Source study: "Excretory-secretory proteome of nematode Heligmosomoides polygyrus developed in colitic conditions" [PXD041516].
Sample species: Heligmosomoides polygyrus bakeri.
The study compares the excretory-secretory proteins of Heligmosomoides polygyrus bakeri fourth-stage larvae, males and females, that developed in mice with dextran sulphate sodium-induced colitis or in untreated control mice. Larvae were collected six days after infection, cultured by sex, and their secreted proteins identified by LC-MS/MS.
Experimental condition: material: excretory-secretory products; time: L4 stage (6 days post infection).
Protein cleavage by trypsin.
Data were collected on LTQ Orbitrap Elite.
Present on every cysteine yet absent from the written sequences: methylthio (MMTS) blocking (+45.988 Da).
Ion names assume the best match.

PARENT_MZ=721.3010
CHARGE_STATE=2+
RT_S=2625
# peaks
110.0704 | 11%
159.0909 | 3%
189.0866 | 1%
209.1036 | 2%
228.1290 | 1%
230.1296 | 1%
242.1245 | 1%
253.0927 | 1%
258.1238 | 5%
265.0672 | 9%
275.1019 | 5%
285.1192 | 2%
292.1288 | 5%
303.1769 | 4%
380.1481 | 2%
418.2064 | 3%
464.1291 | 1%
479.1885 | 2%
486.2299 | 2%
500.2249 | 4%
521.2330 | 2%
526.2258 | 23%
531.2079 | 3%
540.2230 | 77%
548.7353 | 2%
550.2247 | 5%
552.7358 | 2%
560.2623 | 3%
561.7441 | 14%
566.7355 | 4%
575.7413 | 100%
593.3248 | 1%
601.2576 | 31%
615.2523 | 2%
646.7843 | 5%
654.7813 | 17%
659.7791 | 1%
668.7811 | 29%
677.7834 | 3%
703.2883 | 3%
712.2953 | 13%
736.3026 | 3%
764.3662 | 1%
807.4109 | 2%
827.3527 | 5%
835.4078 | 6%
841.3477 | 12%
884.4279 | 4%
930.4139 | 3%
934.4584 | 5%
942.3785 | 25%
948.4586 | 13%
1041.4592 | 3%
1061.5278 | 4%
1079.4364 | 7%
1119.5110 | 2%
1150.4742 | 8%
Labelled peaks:
110.0704,imm H
159.0909,imm W
209.1036,internal HA
230.1296,internal AW-CO
253.0927,internal DH
258.1238,internal AW
292.1288,y2
479.1885,internal PEDH
486.2299,b4
500.2249,y4
540.2230,b9 2+
550.2247,internal PEDHA
566.7355,b10-H2O 2+
575.7413,b10 2+
601.2576,b5
615.2523,y5
659.7791,b11-H2O 2+
668.7811,b11 2+
712.2953,precursor-H2O 2+
736.3026,internal PEDHAW
827.3527,b7
841.3477,y7
942.3785,b8
1079.4364,b9
1150.4742,b10
Candidate peptides: {"AREEDPEDHAWS": "confident, 99%"}
Mods: none; Theoretical neutral mass: 1440.5906 Da; Precursor error: -2.2 ppm; Protein match: Secreted protein (HPBE_LOCUS10653, A0A183FRZ2); Organism: Heligmosomoides polygyrus; Residues the ladder does not order: A1-E4, P6-E7